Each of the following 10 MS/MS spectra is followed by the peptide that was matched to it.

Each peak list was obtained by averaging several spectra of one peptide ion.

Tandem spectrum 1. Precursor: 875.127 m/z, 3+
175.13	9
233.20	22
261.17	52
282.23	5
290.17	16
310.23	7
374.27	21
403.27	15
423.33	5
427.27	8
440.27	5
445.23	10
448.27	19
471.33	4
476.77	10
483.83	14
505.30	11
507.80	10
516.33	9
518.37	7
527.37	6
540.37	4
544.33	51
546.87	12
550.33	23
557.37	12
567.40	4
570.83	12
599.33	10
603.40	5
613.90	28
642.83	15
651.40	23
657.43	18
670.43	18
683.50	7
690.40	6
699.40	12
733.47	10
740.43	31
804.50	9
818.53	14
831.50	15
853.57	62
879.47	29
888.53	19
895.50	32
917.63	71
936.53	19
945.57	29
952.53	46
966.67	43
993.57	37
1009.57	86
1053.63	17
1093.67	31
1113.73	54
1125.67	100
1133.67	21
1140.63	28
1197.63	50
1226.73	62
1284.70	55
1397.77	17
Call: FILPPSYVPVILSGMGGPM(+15.99)TFIDR [fairly high]
Species: Rattus norvegicus
Fragment assignments:
175.13	9	y1
233.20	22	a2
261.17	52	b2
282.23	5	unassigned
290.17	16	y2
310.23	7	unassigned
374.27	21	b3
403.27	15	y3
423.33	5	unassigned
427.27	8	unassigned
440.27	5	unassigned
445.23	10	unassigned
448.27	19	y7(2+)
471.33	4	b4
476.77	10	y8(2+)
483.83	14	unassigned
505.30	11	y9(2+)
507.80	10	unassigned
516.33	9	unassigned
518.37	7	unassigned
527.37	6	unassigned
540.37	4	a5
544.33	51	unassigned
546.87	12	unassigned
550.33	23	y4
557.37	12	b10(2+)
567.40	4	unassigned
570.83	12	y10(2+)
599.33	10	y11(2+)
603.40	5	unassigned
613.90	28	b11(2+)
642.83	15	y12(2+)
651.40	23	y5
657.43	18	unassigned
670.43	18	b12(2+)
683.50	7	unassigned
690.40	6	y13-18(2+)
699.40	12	y13(2+)
733.47	10	b14-18(2+)
740.43	31	unassigned
804.50	9	unassigned
818.53	14	b7
831.50	15	unassigned
853.57	62	unassigned
879.47	29	unassigned
888.53	19	unassigned
895.50	32	y7
917.63	71	b8
936.53	19	unassigned
945.57	29	unassigned
952.53	46	y8
966.67	43	unassigned
993.57	37	unassigned
1009.57	86	y9
1053.63	17	unassigned
1093.67	31	unassigned
1113.73	54	b10
1125.67	100	y21(2+)
1133.67	21	unassigned
1140.63	28	y10
1197.63	50	y11
1226.73	62	b11
1284.70	55	y12
1397.77	17	y13

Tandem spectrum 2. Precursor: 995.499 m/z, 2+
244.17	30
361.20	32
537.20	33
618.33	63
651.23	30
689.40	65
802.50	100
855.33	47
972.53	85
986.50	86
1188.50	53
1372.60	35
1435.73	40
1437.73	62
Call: Q(-17.03)GDIGTNWYAVLAGSLDVK [fairly high]
Fragment assignments:
244.17	30	unassigned
361.20	32	y3
537.20	33	b6-18
618.33	63	y6
651.23	30	b7-18
689.40	65	y7
802.50	100	y8
855.33	47	b8
972.53	85	y10
986.50	86	parent-18(2+)
1188.50	53	b11
1372.60	35	b13
1435.73	40	y13
1437.73	62	unassigned

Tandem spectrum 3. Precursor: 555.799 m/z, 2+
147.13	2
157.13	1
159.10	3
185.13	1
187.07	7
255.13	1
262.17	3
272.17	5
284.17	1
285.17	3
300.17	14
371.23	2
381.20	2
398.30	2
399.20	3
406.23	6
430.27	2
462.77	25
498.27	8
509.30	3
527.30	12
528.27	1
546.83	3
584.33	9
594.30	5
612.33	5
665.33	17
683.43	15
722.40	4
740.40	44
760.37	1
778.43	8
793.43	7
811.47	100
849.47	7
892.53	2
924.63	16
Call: DAIAGRPPADK [high]
Species: Rattus norvegicus
Fragment assignments:
147.13	2	y1
157.13	1	unassigned
159.10	3	a2
185.13	1	unassigned
187.07	7	b2
255.13	1	unassigned
262.17	3	y2
272.17	5	a3
284.17	1	unassigned
285.17	3	unassigned
300.17	14	b3
371.23	2	b4
381.20	2	unassigned
398.30	2	unassigned
399.20	3	unassigned
406.23	6	y8(2+)
430.27	2	y4
462.77	25	y9(2+)
498.27	8	y10(2+)
509.30	3	y5-18
527.30	12	y5
528.27	1	y5 iso1
546.83	3	parent-18(2+)
584.33	9	b6
594.30	5	unassigned
612.33	5	unassigned
665.33	17	y6-18
683.43	15	y6
722.40	4	y7-18
740.40	44	y7
760.37	1	unassigned
778.43	8	b8
793.43	7	y8-18
811.47	100	y8
849.47	7	b9
892.53	2	unassigned
924.63	16	y9

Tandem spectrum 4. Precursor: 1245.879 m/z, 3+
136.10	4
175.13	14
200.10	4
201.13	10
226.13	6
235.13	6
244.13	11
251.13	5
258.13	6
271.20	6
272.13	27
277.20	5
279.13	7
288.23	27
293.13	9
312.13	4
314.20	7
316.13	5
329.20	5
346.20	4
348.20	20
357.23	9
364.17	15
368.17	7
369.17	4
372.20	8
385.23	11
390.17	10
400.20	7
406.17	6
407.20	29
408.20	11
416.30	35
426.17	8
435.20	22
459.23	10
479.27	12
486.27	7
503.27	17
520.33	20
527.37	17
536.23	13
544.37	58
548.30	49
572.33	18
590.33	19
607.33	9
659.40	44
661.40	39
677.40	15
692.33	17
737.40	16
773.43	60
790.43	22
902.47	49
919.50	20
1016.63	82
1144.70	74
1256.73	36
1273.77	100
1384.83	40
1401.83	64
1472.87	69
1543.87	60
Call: AEAYLIEEM(+15.99)YDEAIQDYEAAQEQNENDQQIR [high]
Species: Rattus norvegicus
Fragment assignments:
136.10	4	Imm-Y
175.13	14	y1
200.10	4	unassigned
201.13	10	b2
226.13	6	unassigned
235.13	6	unassigned
244.13	11	a3
251.13	5	unassigned
258.13	6	unassigned
271.20	6	y2-17
272.13	27	b3
277.20	5	unassigned
279.13	7	unassigned
288.23	27	y2
293.13	9	unassigned
312.13	4	unassigned
314.20	7	unassigned
316.13	5	unassigned
329.20	5	unassigned
346.20	4	unassigned
348.20	20	unassigned
357.23	9	unassigned
364.17	15	unassigned
368.17	7	unassigned
369.17	4	unassigned
372.20	8	unassigned
385.23	11	unassigned
390.17	10	unassigned
400.20	7	unassigned
406.17	6	unassigned
407.20	29	a4
408.20	11	unassigned
416.30	35	y3
426.17	8	unassigned
435.20	22	b4
459.23	10	unassigned
479.27	12	unassigned
486.27	7	unassigned
503.27	17	unassigned
520.33	20	a5
527.37	17	y4-17
536.23	13	unassigned
544.37	58	y4
548.30	49	b5
572.33	18	unassigned
590.33	19	unassigned
607.33	9	unassigned
659.40	44	y5
661.40	39	b6
677.40	15	unassigned
692.33	17	unassigned
737.40	16	unassigned
773.43	60	y6
790.43	22	b7
902.47	49	y7
919.50	20	b8
1016.63	82	y8
1144.70	74	y9
1256.73	36	unassigned
1273.77	100	y10
1384.83	40	unassigned
1401.83	64	y11
1472.87	69	unassigned
1543.87	60	y13

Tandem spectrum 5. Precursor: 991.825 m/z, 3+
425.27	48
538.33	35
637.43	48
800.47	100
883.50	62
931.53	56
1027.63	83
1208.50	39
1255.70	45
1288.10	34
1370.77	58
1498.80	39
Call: GPIMSQYDNMAPAVQDDLGGIYVIHLR [fairly high]
Fragment assignments:
425.27	48	y3
538.33	35	y4
637.43	48	y5
800.47	100	y6
883.50	62	y16(2+)
931.53	56	unassigned
1027.63	83	y9
1208.50	39	b11
1255.70	45	y11
1288.10	34	y23(2+)
1370.77	58	y12
1498.80	39	y13

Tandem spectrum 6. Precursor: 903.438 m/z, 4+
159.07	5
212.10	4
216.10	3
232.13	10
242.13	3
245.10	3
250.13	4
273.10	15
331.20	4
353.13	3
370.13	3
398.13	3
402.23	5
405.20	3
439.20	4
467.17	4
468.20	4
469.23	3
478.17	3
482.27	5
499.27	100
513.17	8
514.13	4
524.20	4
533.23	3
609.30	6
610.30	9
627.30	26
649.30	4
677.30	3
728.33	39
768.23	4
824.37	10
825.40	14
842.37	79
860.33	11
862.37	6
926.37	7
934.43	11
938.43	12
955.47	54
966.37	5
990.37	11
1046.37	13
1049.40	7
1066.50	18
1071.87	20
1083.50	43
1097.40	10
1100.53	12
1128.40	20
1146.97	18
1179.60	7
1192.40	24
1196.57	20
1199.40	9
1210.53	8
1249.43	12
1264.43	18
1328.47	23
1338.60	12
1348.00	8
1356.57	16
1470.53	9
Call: TGNPNGEDLPHWPVLDHDEQYLQLNTQPAVGR [fairly high]
Species: Rattus norvegicus
Fragment assignments:
159.07	5	unassigned
212.10	4	unassigned
216.10	3	unassigned
232.13	10	y2
242.13	3	unassigned
245.10	3	a3
250.13	4	y5(2+)
273.10	15	b3
331.20	4	y3
353.13	3	b4-17
370.13	3	b4
398.13	3	unassigned
402.23	5	y4
405.20	3	unassigned
439.20	4	unassigned
467.17	4	b5-17
468.20	4	unassigned
469.23	3	unassigned
478.17	3	y9(2+)
482.27	5	y5-17
499.27	100	y5
513.17	8	a6
514.13	4	unassigned
524.20	4	b6-17
533.23	3	unassigned
609.30	6	y6-18
610.30	9	y6-17
627.30	26	y6
649.30	4	unassigned
677.30	3	unassigned
728.33	39	y7
768.23	4	b8-17
824.37	10	y8-18
825.40	14	y8-17
842.37	79	y8
860.33	11	unassigned
862.37	6	unassigned
926.37	7	unassigned
934.43	11	unassigned
938.43	12	y9-17
955.47	54	y9
966.37	5	unassigned
990.37	11	unassigned
1046.37	13	unassigned
1049.40	7	unassigned
1066.50	18	y10-17
1071.87	20	unassigned
1083.50	43	y10
1097.40	10	unassigned
1100.53	12	unassigned
1128.40	20	unassigned
1146.97	18	y20(2+)
1179.60	7	y11-17
1192.40	24	unassigned
1196.57	20	y11
1199.40	9	b21-18(2+) or b21-17(2+)
1210.53	8	unassigned
1249.43	12	unassigned
1264.43	18	b22(2+)
1328.47	23	b23(2+)
1338.60	12	unassigned
1348.00	8	unassigned
1356.57	16	unassigned
1470.53	9	unassigned

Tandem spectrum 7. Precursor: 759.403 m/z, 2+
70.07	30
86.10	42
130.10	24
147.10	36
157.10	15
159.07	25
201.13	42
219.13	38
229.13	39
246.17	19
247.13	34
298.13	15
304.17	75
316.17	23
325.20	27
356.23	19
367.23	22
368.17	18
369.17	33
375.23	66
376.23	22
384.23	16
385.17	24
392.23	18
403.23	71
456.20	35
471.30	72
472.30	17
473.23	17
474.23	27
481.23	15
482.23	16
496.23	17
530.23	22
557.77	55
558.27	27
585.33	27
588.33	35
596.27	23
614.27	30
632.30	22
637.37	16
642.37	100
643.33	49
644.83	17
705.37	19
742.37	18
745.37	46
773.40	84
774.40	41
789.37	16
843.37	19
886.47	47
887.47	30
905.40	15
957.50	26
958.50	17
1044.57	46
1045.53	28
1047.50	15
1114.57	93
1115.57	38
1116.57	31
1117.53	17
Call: DLSSASAIMGNPKVK [high]
Species: Rattus norvegicus
Fragment assignments:
70.07	30	Imm-P
86.10	42	Imm-L/I
130.10	24	y1-17
147.10	36	y1
157.10	15	unassigned
159.07	25	unassigned
201.13	42	a2
219.13	38	unassigned
229.13	39	b2
246.17	19	y2
247.13	34	unassigned
298.13	15	b3-18
304.17	75	unassigned
316.17	23	b3
325.20	27	unassigned
356.23	19	y3-18
367.23	22	unassigned
368.17	18	unassigned
369.17	33	unassigned
375.23	66	unassigned
376.23	22	unassigned
384.23	16	unassigned
385.17	24	b4-18
392.23	18	unassigned
403.23	71	b4
456.20	35	b5-18
471.30	72	y4
472.30	17	y4 iso1
473.23	17	unassigned
474.23	27	b5
481.23	15	unassigned
482.23	16	unassigned
496.23	17	unassigned
530.23	22	unassigned
557.77	55	unassigned
558.27	27	y11(2+)
585.33	27	y5
588.33	35	unassigned
596.27	23	unassigned
614.27	30	b7-18
632.30	22	b7
637.37	16	unassigned
642.37	100	y6
643.33	49	y6 iso1
644.83	17	unassigned
705.37	19	unassigned
742.37	18	unassigned
745.37	46	b8
773.40	84	y7
774.40	41	y7 iso1
789.37	16	unassigned
843.37	19	unassigned
886.47	47	y8
887.47	30	y8 iso1
905.40	15	a10
957.50	26	y9
958.50	17	y9 iso1
1044.57	46	y10
1045.53	28	y10 iso1
1047.50	15	b11
1114.57	93	unassigned
1115.57	38	y11
1116.57	31	y11 iso1
1117.53	17	unassigned

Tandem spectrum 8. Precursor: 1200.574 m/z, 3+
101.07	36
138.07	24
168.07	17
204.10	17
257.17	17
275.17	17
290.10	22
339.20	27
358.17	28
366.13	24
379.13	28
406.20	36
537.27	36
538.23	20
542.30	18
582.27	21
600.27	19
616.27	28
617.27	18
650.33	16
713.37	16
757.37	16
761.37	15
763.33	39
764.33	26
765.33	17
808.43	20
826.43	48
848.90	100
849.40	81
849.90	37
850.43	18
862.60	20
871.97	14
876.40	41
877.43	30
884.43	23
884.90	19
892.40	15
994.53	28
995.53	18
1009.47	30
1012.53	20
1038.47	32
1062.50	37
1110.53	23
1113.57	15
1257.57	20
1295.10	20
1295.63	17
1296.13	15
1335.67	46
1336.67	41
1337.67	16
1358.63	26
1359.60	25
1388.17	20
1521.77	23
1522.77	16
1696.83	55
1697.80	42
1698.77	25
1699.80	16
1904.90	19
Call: SSQPEALLSVTNNALC(+57.02)FAPLQTFTDEDIMMQK [high]
Species: Rattus norvegicus
Fragment assignments:
101.07	36	unassigned
138.07	24	y2(2+)
168.07	17	unassigned
204.10	17	y3(2+)
257.17	17	y2-18
275.17	17	y2
290.10	22	unassigned
339.20	27	unassigned
358.17	28	unassigned
366.13	24	unassigned
379.13	28	unassigned
406.20	36	y3
537.27	36	y4
538.23	20	unassigned
542.30	18	unassigned
582.27	21	b6-18
600.27	19	b6
616.27	28	unassigned
617.27	18	unassigned
650.33	16	y5
713.37	16	b7
757.37	16	unassigned
761.37	15	unassigned
763.33	39	b15(2+)
764.33	26	unassigned
765.33	17	unassigned
808.43	20	b8-18
826.43	48	b8
848.90	100	y14(2+)
849.40	81	unassigned
849.90	37	unassigned
850.43	18	unassigned
862.60	20	unassigned
871.97	14	unassigned
876.40	41	y7-18
877.43	30	unassigned
884.43	23	y15(2+)
884.90	19	unassigned
892.40	15	unassigned
994.53	28	b10-18
995.53	18	unassigned
1009.47	30	y8
1012.53	20	b10
1038.47	32	y17(2+)
1062.50	37	unassigned
1110.53	23	y9
1113.57	15	b11
1257.57	20	y10
1295.10	20	unassigned
1295.63	17	unassigned
1296.13	15	unassigned
1335.67	46	unassigned
1336.67	41	unassigned
1337.67	16	unassigned
1358.63	26	y11
1359.60	25	y11 iso1
1388.17	20	unassigned
1521.77	23	unassigned
1522.77	16	unassigned
1696.83	55	y14
1697.80	42	y14 iso1
1698.77	25	unassigned
1699.80	16	unassigned
1904.90	19	unassigned

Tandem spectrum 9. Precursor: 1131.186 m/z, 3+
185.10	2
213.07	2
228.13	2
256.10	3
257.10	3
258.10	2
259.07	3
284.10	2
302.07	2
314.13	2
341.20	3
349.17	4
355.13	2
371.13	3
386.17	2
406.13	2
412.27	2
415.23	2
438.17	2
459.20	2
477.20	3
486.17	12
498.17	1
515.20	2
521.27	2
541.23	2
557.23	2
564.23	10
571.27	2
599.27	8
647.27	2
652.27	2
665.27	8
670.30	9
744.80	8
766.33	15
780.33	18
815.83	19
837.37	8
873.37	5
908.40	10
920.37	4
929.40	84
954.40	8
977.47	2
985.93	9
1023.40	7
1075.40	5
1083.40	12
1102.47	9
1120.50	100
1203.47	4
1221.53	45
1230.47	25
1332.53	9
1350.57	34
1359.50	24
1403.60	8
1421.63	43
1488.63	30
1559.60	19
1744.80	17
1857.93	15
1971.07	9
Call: (+42.01)-AAADDLAFHEFEEAANLLAETPDAATTSQSDK [high]
Species: Rattus norvegicus
Fragment assignments:
185.10	2	b2
213.07	2	unassigned
228.13	2	a3
256.10	3	b3
257.10	3	unassigned
258.10	2	unassigned
259.07	3	unassigned
284.10	2	unassigned
302.07	2	unassigned
314.13	2	unassigned
341.20	3	unassigned
349.17	4	y3
355.13	2	unassigned
371.13	3	b4
386.17	2	unassigned
406.13	2	unassigned
412.27	2	unassigned
415.23	2	unassigned
438.17	2	unassigned
459.20	2	unassigned
477.20	3	y4
486.17	12	b5
498.17	1	unassigned
515.20	2	unassigned
521.27	2	unassigned
541.23	2	unassigned
557.23	2	unassigned
564.23	10	y5
571.27	2	a6
599.27	8	b6
647.27	2	unassigned
652.27	2	unassigned
665.27	8	y6
670.30	9	b7
744.80	8	b13(2+)
766.33	15	y7
780.33	18	b14(2+)
815.83	19	b15(2+) or y16-17(2+)
837.37	8	y8
873.37	5	unassigned
908.40	10	y9
920.37	4	b17-18(2+)
929.40	84	b17(2+)
954.40	8	b9
977.47	2	unassigned
985.93	9	b18(2+)
1023.40	7	y10
1075.40	5	unassigned
1083.40	12	b10
1102.47	9	y11-18
1120.50	100	y11
1203.47	4	y12-18
1221.53	45	y12
1230.47	25	b11
1332.53	9	y13-18
1350.57	34	y13
1359.50	24	b12
1403.60	8	y14-18
1421.63	43	y14
1488.63	30	b13
1559.60	19	b14
1744.80	17	b16 or y17-17
1857.93	15	b17
1971.07	9	b18

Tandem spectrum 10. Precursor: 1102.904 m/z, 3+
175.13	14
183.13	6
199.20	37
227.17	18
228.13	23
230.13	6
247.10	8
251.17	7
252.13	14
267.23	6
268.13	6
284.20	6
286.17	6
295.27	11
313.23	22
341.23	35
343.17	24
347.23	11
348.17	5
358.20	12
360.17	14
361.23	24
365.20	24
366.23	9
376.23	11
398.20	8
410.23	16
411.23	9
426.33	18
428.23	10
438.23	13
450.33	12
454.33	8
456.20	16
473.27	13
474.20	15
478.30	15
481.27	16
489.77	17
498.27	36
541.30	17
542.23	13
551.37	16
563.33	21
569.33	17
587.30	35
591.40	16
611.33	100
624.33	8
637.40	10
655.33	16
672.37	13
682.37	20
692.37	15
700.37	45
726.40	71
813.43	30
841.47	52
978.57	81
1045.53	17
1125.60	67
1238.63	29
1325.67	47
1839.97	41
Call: LLGGLDMLILNHITQTTM(+15.99)SLFHDDIHSVR [high]
Species: Rattus norvegicus
Fragment assignments:
175.13	14	y1
183.13	6	unassigned
199.20	37	a2
227.17	18	b2
228.13	23	unassigned
230.13	6	unassigned
247.10	8	unassigned
251.17	7	unassigned
252.13	14	unassigned
267.23	6	b3-17
268.13	6	unassigned
284.20	6	b3
286.17	6	unassigned
295.27	11	unassigned
313.23	22	a4
341.23	35	b4
343.17	24	y3-18
347.23	11	unassigned
348.17	5	unassigned
358.20	12	unassigned
360.17	14	unassigned
361.23	24	y3
365.20	24	unassigned
366.23	9	unassigned
376.23	11	unassigned
398.20	8	unassigned
410.23	16	unassigned
411.23	9	unassigned
426.33	18	a5
428.23	10	unassigned
438.23	13	unassigned
450.33	12	unassigned
454.33	8	b5
456.20	16	unassigned
473.27	13	unassigned
474.20	15	unassigned
478.30	15	unassigned
481.27	16	y4-17
489.77	17	y8(2+)
498.27	36	y4
541.30	17	a6
542.23	13	unassigned
551.37	16	b6-18
563.33	21	y9(2+)
569.33	17	b6
587.30	35	unassigned
591.40	16	unassigned
611.33	100	y5
624.33	8	unassigned
637.40	10	unassigned
655.33	16	unassigned
672.37	13	a7
682.37	20	b7-18
692.37	15	unassigned
700.37	45	b7
726.40	71	y6
813.43	30	b8
841.47	52	y7
978.57	81	y8
1045.53	17	unassigned
1125.60	67	y9
1238.63	29	y10
1325.67	47	y11
1839.97	41	unassigned

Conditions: Origin (species): Rattus norvegicus. The technique used to fragment the peptides was CID. Fragment tolerance: 0.5 m/z.